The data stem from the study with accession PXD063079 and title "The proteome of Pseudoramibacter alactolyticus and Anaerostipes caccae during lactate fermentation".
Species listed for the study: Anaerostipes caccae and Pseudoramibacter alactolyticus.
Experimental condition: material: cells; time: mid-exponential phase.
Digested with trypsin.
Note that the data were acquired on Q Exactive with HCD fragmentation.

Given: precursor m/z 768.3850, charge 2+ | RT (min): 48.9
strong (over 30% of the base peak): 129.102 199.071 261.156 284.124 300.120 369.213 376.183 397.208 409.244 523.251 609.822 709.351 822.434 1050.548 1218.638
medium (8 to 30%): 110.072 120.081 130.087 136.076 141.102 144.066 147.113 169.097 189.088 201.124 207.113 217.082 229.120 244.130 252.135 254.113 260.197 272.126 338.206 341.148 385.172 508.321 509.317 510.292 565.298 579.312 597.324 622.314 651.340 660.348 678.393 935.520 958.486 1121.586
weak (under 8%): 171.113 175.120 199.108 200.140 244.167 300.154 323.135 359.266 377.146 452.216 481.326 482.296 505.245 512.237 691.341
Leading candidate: DTTPADIISVFN[+0.9840]NK
Chance of being right: 0.98
Modifications: deamidation on N12 | Chemical formula: C67H106N16O25 | Calculated monoisotopic mass: 1534.7515 Da | Error: +2.6 ppm | Matched intensity: 74% | Bonds covered: 12 of 13 | Protein match: Pyruvate:ferredoxin oxidoreductase (nifJ, B0MBA7) | Protein positions: 369-382 | Observed mass: 1534.755 Da
Interpreted peaks:
261.156 → y2
284.124 → internal PAD
199.071 → b2-H2O
1218.638 → y11
709.351 → y6
300.120 → b3-H2O
523.251 → y4
397.208 → internal PADI
822.434 → y7
376.183 → y3
609.822 → y11^2+
129.102 → y1-H2O
1050.548 → y9
510.292 → internal PADII
147.113 → y1
141.102 → internal PA-CO
169.097 → internal PA
1121.586 → y10
935.520 → y8
217.082 → b2
120.081 → imm(F)
651.340 → y12-H2O^2+
622.314 → y5
189.088 → a2
201.124 → internal IS
244.130 → y2-NH3
597.324 → internal PADIIS
130.087 → y1-NH3
385.172 → internal TPAD
229.120 → internal DI
660.348 → y12^2+
199.108 → internal TP
171.113 → internal TP-CO
691.341 → y6-H2O
377.146 → internal FN[+0.9840]N
300.154 → internal TTP